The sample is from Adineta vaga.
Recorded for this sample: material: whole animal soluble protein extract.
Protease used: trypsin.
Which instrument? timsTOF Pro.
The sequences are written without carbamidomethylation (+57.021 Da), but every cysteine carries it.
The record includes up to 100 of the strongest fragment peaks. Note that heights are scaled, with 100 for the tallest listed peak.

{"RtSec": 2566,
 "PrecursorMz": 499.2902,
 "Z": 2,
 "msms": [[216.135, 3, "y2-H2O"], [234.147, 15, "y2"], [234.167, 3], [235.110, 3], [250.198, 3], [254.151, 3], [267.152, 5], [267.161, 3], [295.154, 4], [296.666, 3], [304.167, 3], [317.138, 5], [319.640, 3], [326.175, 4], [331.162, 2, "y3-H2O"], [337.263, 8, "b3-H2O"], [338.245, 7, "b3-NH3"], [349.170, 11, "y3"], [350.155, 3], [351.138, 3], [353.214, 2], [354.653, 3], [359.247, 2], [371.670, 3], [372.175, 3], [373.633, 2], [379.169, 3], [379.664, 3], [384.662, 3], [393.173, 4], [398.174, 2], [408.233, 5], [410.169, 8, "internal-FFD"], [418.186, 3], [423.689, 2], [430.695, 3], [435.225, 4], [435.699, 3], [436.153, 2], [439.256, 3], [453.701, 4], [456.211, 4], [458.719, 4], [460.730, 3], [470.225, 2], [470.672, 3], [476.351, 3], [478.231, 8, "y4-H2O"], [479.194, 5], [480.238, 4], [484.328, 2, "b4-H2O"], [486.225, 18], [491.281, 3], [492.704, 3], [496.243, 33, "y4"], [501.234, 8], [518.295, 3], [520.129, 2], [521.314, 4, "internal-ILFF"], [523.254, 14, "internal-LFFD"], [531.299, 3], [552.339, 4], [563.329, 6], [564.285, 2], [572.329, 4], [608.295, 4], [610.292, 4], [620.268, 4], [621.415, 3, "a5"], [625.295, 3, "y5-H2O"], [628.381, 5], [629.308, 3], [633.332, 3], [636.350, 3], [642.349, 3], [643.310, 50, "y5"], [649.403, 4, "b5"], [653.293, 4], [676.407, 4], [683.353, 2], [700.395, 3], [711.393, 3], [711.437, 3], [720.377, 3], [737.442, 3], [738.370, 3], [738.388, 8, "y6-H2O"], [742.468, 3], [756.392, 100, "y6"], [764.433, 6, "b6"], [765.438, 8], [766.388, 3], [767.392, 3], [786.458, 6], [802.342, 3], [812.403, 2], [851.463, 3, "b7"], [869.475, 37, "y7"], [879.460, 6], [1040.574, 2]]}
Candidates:
* KILFFDSK (confident)
Elemental formula: C49H76N10O12 | Calculated monoisotopic mass: 996.5644 Da | Error: +1.4 ppm | Bond coverage: 7 of 7 | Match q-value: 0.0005 | Precursor neutral mass: 996.566 Da | Order not fixed by the main ion series: none